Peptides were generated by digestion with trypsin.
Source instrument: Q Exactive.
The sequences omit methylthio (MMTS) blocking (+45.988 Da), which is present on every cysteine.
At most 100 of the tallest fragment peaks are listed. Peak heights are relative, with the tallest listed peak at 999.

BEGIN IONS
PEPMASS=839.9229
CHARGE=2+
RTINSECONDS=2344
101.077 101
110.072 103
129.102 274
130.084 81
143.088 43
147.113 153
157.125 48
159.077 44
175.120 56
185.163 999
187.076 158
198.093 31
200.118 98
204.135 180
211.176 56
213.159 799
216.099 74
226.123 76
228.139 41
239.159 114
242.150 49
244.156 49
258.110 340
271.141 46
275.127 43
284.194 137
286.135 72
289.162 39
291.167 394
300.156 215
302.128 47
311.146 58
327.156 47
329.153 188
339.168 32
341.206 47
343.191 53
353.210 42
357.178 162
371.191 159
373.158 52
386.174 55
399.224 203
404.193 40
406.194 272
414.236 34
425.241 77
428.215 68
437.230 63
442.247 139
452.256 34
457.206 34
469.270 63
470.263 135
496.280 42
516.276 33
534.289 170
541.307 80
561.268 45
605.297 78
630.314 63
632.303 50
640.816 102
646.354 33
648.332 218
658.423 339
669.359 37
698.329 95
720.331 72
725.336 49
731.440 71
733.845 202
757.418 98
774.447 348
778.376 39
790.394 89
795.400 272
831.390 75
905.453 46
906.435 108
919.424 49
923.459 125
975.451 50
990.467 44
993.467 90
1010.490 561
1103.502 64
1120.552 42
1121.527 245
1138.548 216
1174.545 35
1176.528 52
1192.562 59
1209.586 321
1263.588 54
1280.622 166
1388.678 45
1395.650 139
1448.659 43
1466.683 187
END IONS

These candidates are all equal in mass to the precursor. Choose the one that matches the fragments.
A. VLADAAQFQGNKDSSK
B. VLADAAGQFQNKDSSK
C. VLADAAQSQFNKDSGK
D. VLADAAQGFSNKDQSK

C. Matching the b and y ions to the spectrum gives 18 for A, 16 for B, 25 for C and 18 for D.

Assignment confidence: confident, 99%
Peak labels: 129.102 -> y1-H2O; 130.084 -> y1-NH3; 147.113 -> y1; 185.163 -> a2; 204.135 -> y2; 213.159 -> b2; 216.099 -> internal QS; 258.110 -> internal ADA; 271.141 -> internal AAQ; 284.194 -> b3; 291.167 -> y3; 300.156 -> internal LAD; 371.191 -> internal LADA; 399.224 -> b4; 406.194 -> y4; 470.263 -> b5; 516.276 -> y5-H2O; 534.289 -> y5; 561.268 -> y10-NH3²⁺; 605.297 -> y11²⁺; 632.303 -> y12-NH3²⁺; 640.816 -> y12²⁺; 648.332 -> y6; 669.359 -> b7; 698.329 -> y13²⁺; 725.336 -> y14-NH3²⁺; 733.845 -> y14²⁺; 778.376 -> y7-NH3; 790.394 -> y15²⁺; 795.400 -> y7; 905.453 -> y8-H2O; 906.435 -> y8-NH3; 923.459 -> y8; 993.467 -> y9-NH3; 1010.490 -> y9; 1121.527 -> y10-NH3; 1138.548 -> y10; 1192.562 -> y11-NH3; 1209.586 -> y11; 1263.588 -> y12-NH3; 1280.622 -> y12; 1388.678 -> b13; 1395.650 -> y13; 1466.683 -> y14